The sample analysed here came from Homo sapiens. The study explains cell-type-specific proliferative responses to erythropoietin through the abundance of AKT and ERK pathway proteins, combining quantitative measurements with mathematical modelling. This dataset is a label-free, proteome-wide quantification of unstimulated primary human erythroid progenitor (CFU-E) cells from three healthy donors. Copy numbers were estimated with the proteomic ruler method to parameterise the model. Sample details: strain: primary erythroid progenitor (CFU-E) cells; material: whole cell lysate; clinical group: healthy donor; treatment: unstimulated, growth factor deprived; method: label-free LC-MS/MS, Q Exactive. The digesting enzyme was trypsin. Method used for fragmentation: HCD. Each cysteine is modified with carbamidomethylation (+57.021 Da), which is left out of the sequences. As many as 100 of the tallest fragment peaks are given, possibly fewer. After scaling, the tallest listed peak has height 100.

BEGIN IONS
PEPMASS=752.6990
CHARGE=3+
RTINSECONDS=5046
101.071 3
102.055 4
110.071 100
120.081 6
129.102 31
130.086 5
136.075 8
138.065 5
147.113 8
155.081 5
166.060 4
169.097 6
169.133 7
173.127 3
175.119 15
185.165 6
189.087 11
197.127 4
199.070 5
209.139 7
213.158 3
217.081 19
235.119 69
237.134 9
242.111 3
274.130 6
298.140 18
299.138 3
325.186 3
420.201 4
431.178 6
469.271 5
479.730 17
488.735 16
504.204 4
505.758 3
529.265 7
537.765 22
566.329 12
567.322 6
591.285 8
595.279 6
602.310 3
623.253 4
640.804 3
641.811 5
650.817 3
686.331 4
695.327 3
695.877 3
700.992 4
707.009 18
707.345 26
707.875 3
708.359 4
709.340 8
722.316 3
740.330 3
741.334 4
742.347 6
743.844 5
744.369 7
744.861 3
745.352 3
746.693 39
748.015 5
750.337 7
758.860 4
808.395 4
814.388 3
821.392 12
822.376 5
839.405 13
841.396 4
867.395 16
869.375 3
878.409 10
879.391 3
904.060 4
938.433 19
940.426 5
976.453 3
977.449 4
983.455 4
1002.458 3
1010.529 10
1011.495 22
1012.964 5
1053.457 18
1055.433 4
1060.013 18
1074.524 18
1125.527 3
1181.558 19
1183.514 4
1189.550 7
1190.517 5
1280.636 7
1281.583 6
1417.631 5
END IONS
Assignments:
mz,ion
110.071,H immonium
120.081,F immonium
155.081,internal PG
175.119,y1+
209.139,internal VH-CO
235.119,b2+
237.134,internal VH
242.111,internal PGS
274.130,b3-H2O+
420.201,b8++
479.730,b9-H2O++
488.735,b9++
529.265,b10-H2O++
591.285,y11++
602.310,b11++
623.253,b6-H2O+
640.804,y12++
650.817,b12-H2O++
686.331,b13-H2O++
707.009,y20+++
707.345,y20+++ isotope
709.340,y13++
722.316,b7-H2O+
740.330,b7+
743.844,b14-H2O++
746.693,parent-H2O+++
821.392,b8-H2O+
839.405,b8+
867.395,y8+
938.433,y9+
976.453,b9+
977.449,b9+ isotope
1011.495,y19++
1053.457,y10+
1060.013,y20++
1181.558,y11+
1280.636,y12+
Sequences that fit:
- HPGSFDVVHVKDAN(+0.98)GNSFATR 0.85
- HPGSFDVVHVKDANGN(+0.98)SFATR 0.15
Positional isomers that this scan does not fully resolve.
Modifications: deamidation on N14 | Precursor mass error: +1.4 ppm | Intensity explained: 58% | Backbone bonds with an ion: 10 of 20 | Precursor neutral mass: 2255.075 Da